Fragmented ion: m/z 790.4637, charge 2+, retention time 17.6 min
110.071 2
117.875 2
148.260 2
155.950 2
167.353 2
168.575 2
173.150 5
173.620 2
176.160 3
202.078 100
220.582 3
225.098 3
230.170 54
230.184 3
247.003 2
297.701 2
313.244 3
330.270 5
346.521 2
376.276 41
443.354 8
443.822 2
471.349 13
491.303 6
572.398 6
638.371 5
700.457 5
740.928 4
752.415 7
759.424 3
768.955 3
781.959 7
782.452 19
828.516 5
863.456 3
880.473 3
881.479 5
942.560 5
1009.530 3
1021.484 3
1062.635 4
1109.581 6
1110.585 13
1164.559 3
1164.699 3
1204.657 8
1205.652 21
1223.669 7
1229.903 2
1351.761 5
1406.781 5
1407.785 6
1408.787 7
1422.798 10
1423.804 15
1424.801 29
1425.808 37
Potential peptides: {"K[TMT6plex]ITQQNFDK[TMT6plex]": 0.95}
PTMs: a TMT 6/10/11-plex tag on K1 and a TMT 6/10/11-plex tag on K9; Elemental formula: C65[13C]8H120N16[15N]2O20; Calculated mass: 1578.9135 Da; Precursor mass error: -0.4 ppm; Matched intensity: 34%; Bond coverage: 7 of 8; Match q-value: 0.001; Protein match: Malate synthase (aceB, A0A411DK20); Position in protein: 46-54
Matched peaks: {"whole tag": 230.170, "a1": 330.270, "y1": 376.276, "a2": 443.354, "b2": 471.349, "y2": 491.303, "b3": 572.398, "y3": 638.371, "b4": 700.457, "y4": 752.415, "precursor-NH3^2": 781.959, "b5": 828.516, "y5": 880.473, "b6": 942.560, "y7": 1109.581, "b8": 1204.657}

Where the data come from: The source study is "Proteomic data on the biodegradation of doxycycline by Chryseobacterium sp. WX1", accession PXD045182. The specimen is from Chryseobacterium sp. P567. Sample details: strain: WX1; material: cells; time: 24 h; medium: doxycycline degradation medium. Enzyme: trypsin. The peptide ions were fragmented by HCD; the mass spectrometer was Orbitrap Exploris 480.